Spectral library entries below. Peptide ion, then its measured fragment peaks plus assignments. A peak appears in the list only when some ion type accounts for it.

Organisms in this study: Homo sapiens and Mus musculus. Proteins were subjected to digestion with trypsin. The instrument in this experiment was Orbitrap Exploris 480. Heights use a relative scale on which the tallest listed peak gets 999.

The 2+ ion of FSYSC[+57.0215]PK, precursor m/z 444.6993
120.080(999) <imm F>
244.165(320) <y2>
741.323(201) <y6>
207.112(190) <a2>
136.075(175) <imm Y>
654.291(130) <y5>
491.228(117) <y4>
129.102(93) <y1-H2O>
404.196(81) <y3>
147.113(73) <y1>
226.155(66) <y2-H2O>
133.043(64) <imm C(cam)>
223.107(52) <int SY-CO>
251.102(40) <int SY>
393.123(36) <int YSC[+57.0215]-H2O>
235.107(34) <b2>
338.134(16) <int SYS>
723.313(15) <y6-H2O>
386.185(15) <y3-H2O>
411.133(10) <int YSC[+57.0215]>
Certainty: near certain, 99%

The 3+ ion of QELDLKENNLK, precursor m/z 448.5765
129.102(999) <y1-H2O>
130.086(966) <y1-NH3>
581.292(917) <b5-H2O>
147.112(496) <y1>
617.326(231) <y5>
468.208(215) <b4-H2O>
745.419(131) <y6>
373.213(98) <y6²⁺>
429.755(92) <y7²⁺>
487.268(77) <y8²⁺>
488.282(70) <y4>
364.699(65) <y6-NH3²⁺>
353.182(58) <b3-H2O>
477.234(55) <b8-NH3²⁺>
543.809(43) <y9²⁺>
728.396(38) <y6-NH3>
973.530(31) <y8>
600.301(29) <y5-NH3>
858.504(28) <y7>
Certainty: near certain, 99%

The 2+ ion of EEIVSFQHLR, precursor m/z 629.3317
787.420(999) <y6>
259.092(759) <b2>
886.488(706) <y7>
175.119(605) <y1>
235.107(306) <int SF>
231.097(301) <a2>
120.081(280) <imm F>
700.389(229) <y5>
999.573(221) <y8>
207.112(215) <int SF-CO>
241.082(208) <b2-H2O>
553.320(143) <y4>
425.264(123) <y3>
372.177(123) <b3>
158.092(110) <y1-NH3>
394.215(105) <y6²⁺>
354.165(97) <b3-H2O>
770.393(85) <y6-NH3>
869.465(54) <y7-NH3>
868.482(20) <y7-H2O>
Certainty: near certain, 99%

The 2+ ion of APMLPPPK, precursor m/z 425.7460
438.270(999) <y4>
129.102(607) <y1-H2O>
341.218(531) <y3>
147.112(354) <y1>
141.102(347) <a2>
244.165(281) <y2>
169.097(242) <b2>
130.086(215) <y1-NH3>
390.228(187) <y7²⁺>
551.354(168) <y5>
682.396(129) <y6>
342.184(115) <int PML>
439.236(111) <int PMLP>
300.137(87) <b3>
536.291(40) <int PMLPP>
779.445(30) <y7>
Certainty: near certain, 99%

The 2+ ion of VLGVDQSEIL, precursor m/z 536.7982
132.102(999) <y1>
185.165(482) <a2>
245.186(302) <y2>
213.160(299) <b2>
270.180(244) <b3>
341.255(143) <a4>
385.208(120) <int LGVD>
484.277(101) <b5>
313.114(88) <int DQS-H2O>
369.249(83) <b4>
681.357(83) <b7-H2O>
460.167(83) <int DQSE>
272.124(83) <int GVD>
400.183(81) <int GVDQ>
810.396(75) <b8-H2O>
828.409(69) <b8>
343.162(68) <int VDQ>
612.335(65) <b6>
331.125(63) <int DQS>
699.368(56) <b7>
330.165(56) <int SEI>
800.416(30) <a8>
Certainty: near certain, 99%